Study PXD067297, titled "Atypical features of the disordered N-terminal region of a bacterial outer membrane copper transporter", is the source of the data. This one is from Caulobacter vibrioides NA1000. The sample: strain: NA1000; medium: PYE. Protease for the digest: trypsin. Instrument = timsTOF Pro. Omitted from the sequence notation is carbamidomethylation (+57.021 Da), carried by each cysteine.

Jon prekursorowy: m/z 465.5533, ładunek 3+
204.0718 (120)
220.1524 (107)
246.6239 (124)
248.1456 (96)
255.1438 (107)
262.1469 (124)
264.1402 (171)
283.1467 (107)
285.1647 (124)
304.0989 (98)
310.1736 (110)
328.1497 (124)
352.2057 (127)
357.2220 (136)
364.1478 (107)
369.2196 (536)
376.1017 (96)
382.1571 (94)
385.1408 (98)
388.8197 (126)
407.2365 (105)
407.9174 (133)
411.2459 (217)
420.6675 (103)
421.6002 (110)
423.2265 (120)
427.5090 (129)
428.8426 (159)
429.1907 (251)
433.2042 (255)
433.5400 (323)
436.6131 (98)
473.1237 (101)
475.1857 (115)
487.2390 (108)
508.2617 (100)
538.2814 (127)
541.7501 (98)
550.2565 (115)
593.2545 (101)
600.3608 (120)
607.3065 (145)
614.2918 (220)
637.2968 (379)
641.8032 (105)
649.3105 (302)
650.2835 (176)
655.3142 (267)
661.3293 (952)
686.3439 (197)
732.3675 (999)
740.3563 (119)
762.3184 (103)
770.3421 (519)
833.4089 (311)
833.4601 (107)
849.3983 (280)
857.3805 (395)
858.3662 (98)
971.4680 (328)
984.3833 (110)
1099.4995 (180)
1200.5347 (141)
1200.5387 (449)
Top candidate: PPTELSDEDHVR
Conf.: confident, 99%
Error: -6.7 ppm; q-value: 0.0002; Organism: Caulobacter vibrioides; Precursor neutral mass: 1393.638 Da; Order not fixed by the main ion series: E4-L5, E8-D9, H10-R12
Peak identities:
204.0718 (120) (?)
220.1524 (107) (?)
246.6239 (124) (?)
248.1456 (96) (?)
255.1438 (107) (?)
262.1469 (124) (?)
264.1402 (171) (?)
283.1467 (107) (?)
285.1647 (124) (?)
304.0989 (98) (?)
310.1736 (110) (?)
328.1497 (124) (internal PTE)
352.2057 (127) (?)
357.2220 (136) (?)
364.1478 (107) (?)
369.2196 (536) (?)
376.1017 (96) (?)
382.1571 (94) (?)
385.1408 (98) (?)
388.8197 (126) (?)
407.2365 (105) (?)
407.9174 (133) (?)
411.2459 (217) (y3+)
420.6675 (103) (?)
421.6002 (110) (?)
423.2265 (120) (?)
427.5090 (129) (?)
428.8426 (159) (?)
429.1907 (251) (y7++)
433.2042 (255) (y11+++)
433.5400 (323) (y11+++ isotope)
436.6131 (98) (?)
473.1237 (101) (?)
475.1857 (115) (?)
487.2390 (108) (?)
508.2617 (100) (y4-H2O+)
538.2814 (127) (b5+)
541.7501 (98) (y9-NH3++)
550.2565 (115) (y9++)
593.2545 (101) (?)
600.3608 (120) (?)
607.3065 (145) (b6-H2O+)
614.2918 (220) (?)
637.2968 (379) (y5-H2O+)
641.8032 (105) (?)
649.3105 (302) (y11++)
650.2835 (176) (?)
655.3142 (267) (y5+)
661.3293 (952) (?)
686.3439 (197) (?)
732.3675 (999) (?)
740.3563 (119) (b7+)
762.3184 (103) (?)
770.3421 (519) (y6+)
833.4089 (311) (?)
833.4601 (107) (?)
849.3983 (280) (?)
857.3805 (395) (y7+)
858.3662 (98) (?)
971.4680 (328) (?)
984.3833 (110) (?)
1099.4995 (180) (y9+)
1200.5347 (141) (?)
1200.5387 (449) (y10+)